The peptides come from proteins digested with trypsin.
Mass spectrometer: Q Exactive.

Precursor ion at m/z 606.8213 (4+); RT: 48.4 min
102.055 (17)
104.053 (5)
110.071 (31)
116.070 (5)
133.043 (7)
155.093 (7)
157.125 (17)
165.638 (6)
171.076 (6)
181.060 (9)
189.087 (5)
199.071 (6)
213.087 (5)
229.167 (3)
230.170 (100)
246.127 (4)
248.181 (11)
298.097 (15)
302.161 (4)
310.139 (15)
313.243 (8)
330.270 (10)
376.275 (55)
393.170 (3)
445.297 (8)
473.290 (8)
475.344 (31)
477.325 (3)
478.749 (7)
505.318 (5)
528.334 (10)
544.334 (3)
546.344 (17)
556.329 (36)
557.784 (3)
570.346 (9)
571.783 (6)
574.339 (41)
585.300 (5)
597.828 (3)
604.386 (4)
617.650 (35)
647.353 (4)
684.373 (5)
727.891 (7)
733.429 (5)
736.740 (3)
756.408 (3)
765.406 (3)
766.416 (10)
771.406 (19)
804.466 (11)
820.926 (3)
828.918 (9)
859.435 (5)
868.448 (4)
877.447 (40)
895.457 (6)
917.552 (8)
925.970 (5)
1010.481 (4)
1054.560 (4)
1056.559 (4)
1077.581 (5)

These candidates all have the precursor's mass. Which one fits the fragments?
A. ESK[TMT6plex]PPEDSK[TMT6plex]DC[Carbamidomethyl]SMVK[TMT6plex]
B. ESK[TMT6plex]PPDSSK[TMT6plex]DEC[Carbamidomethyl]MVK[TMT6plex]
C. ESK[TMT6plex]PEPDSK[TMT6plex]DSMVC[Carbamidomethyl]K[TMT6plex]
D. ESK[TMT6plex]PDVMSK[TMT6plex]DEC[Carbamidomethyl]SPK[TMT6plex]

Answer: B (ESK[TMT6plex]PPDSSK[TMT6plex]DEC[Carbamidomethyl]MVK[TMT6plex]).

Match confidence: 99%
Interpreted peaks:
  102.06 a1
  104.05 immonium M
  133.04 immonium C(cam)
  189.09 a2
  199.07 b2-H2O
  213.09 PD internal
  230.17 intact tag
  310.14 PPD internal
  376.28 y1
  445.30 SK[TMT6plex] internal
  473.29 K[TMT6plex]D internal
  475.34 y2
  546.34 a3
  556.33 b3-H2O
  574.34 b3
  585.30 y11^3
  617.65 y12^3
  647.35 DSSK[TMT6plex] internal
  684.37 y7^2
  727.89 y8^2
  736.74 y13^3
  756.41 b10-H2O^2
  766.42 y4
  771.41 y9^2
  820.93 b11-H2O^2
  828.92 y10^2
  859.44 PDSSK[TMT6plex]D internal
  868.45 y11-H2O^2
  877.45 y11^2
  895.46 y5
  925.97 y12^2
  1010.48 y6